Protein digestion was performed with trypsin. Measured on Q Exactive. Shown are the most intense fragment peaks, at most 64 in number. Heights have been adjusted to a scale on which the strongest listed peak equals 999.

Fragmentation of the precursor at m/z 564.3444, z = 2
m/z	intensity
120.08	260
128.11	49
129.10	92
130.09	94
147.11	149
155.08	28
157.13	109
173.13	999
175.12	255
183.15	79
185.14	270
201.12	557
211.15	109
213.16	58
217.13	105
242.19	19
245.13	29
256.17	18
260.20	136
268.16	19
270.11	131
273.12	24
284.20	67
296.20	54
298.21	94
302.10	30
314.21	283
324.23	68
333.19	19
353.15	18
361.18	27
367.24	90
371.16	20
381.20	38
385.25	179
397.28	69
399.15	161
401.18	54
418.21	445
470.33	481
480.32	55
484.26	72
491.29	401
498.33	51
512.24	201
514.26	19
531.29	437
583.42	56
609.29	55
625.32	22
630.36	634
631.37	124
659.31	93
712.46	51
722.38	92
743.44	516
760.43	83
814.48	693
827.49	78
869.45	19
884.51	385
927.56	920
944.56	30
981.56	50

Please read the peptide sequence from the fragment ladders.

A neutral mass of 1126.674 Da follows from the precursor at m/z 564.3444 with charge 2+.

The y ions, taken from the C-terminus, build up from water plus a proton (19.018):
y1 175.12: +156.10 = R
y 361.18: +186.06 = a gap that may be W, or A + D, or E + G (this step gives no order)
y 418.21: +57.03 = G
y 531.29: +113.08 = L/I
y 630.36: +99.07 = V
y 743.44: +113.08 = L/I
y 814.48: +71.04 = A
y 927.56: +113.08 = L/I
From the end of the y ladder to the whole peptide (MH+): 200.12 = a gap that may be L/I + S, or T + V (this step gives no order)

Start at 1.007 (a proton) and follow the b series from the N-terminus:
b2 201.12: +200.11 = a gap that may be L/I + S, or T + V (this step gives no order)
b3 314.21: +113.09 = L/I
b4 385.25: +71.04 = A
b5 498.33: +113.08 = L/I

Reading, N- to C-terminus: (200.11 Da)LALVLG(186.06 Da)R (unresolved stretches are given as masses). I and L are not distinguished.

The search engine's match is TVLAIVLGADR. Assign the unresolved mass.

TV accounts for the 200.11 gap (calc. 200.116).
AD accounts for the 186.06 gap (calc. 186.064).
The peptide's calculated mass is 1126.671 Da.

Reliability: 0.99
Assignments:
173.13: a(2)
175.12: y(1)
201.12: b(2)
213.16: int(VL)
273.12: y(2)-NH3
284.20: int(VLA)
296.20: b(3)-H2O
298.21: int(LAI)
314.21: b(3)
361.18: y(3)
367.24: b(4)-H2O
385.25: b(4)
397.28: int(VLAI)
401.18: y(4)-NH3
418.21: y(4)
470.33: a(5)
480.32: b(5)-H2O
498.33: b(5)
514.26: y(5)-NH3
531.29: y(5)
630.36: y(6)
743.44: y(7)
814.48: y(8)
927.56: y(9)